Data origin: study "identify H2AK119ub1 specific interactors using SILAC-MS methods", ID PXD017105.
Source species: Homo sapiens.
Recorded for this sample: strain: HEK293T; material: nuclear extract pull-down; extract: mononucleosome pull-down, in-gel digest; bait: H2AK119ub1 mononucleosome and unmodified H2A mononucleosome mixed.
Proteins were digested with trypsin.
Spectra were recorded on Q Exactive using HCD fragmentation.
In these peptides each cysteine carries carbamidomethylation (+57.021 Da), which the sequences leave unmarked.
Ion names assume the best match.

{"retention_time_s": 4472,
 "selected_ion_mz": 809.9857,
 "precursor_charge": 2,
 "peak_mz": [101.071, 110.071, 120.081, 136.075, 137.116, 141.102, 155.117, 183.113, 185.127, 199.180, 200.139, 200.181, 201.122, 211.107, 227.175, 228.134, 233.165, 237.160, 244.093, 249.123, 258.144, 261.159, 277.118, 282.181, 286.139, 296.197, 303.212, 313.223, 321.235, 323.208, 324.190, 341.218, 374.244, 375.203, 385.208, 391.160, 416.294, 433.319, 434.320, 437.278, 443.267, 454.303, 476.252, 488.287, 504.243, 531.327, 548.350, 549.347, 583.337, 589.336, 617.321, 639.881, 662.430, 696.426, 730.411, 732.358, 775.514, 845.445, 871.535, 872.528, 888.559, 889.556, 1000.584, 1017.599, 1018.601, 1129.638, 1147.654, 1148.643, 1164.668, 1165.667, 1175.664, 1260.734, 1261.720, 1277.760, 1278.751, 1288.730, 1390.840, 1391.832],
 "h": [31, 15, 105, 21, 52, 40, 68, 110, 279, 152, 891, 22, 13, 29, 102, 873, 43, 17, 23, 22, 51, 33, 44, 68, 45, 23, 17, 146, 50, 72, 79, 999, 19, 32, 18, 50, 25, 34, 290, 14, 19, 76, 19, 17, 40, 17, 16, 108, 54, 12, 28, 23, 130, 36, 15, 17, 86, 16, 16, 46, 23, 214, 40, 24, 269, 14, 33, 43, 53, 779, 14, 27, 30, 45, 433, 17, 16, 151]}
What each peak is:
- 185.127: y1 +R[Label:13C(6)15N(4)]
- 321.235: y2 +K[Label:13C(6)15N(2)]
- 434.320: y3 +L
- 549.347: y4 +D
- 662.430: y5 +I
- 775.514: y6 +L
- 889.556: y7 +N
- 1018.601: y8 +E
- 1165.667: y9 +F
- 583.337: y9^2
- 1278.751: y10 +I
- 639.881: y10^2
- 1391.832: y11 +L
- 696.426: y11^2
- 228.134: b2 +NL
- 341.218: b3 +L
- 454.303: b4 +I
- 730.411: b6 +FE
- 872.528: y7-NH3
- 1000.584: y8-H2O
- 1147.654: y9-H2O
- 1148.643: y9-NH3
- 1260.734: y10-H2O
- 1261.720: y10-NH3
- 211.107: b2-NH3
- 323.208: b3-H2O
- 324.190: b3-NH3
- 437.278: b4-NH3
- 200.139: a2
- 313.223: a3
- 199.180: int. LL-CO
- 227.175: int. LL
- 233.165: int. IF-CO
- 244.093: int. EN
- 249.123: int. FE-CO
- 261.159: int. IF
- 277.118: int. FE
- 374.244: int. LIF
- 391.160: int. FEN
- 504.243: int. IFEN
- 120.081: immonium F
Leading candidate: NLLIFENLIDLK[Label:13C(6)15N(2)]R[Label:13C(6)15N(4)]
Probability correct: 0.99
PTMs: a heavy SILAC label on K12 and a heavy SILAC label on R13
Chemical formula: C62[13C]12H125N13[15N]6O20
Mass error: -0.3 ppm
Intensity explained: 86%
Backbone bonds with an ion: 11 of 12
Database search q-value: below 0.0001
Protein: DNA-dependent protein kinase catalytic subunit (PRKDC, P78527)
Residues: 1974-1986
Protein's organism: Homo sapiens
Order taken from the database: N1-L2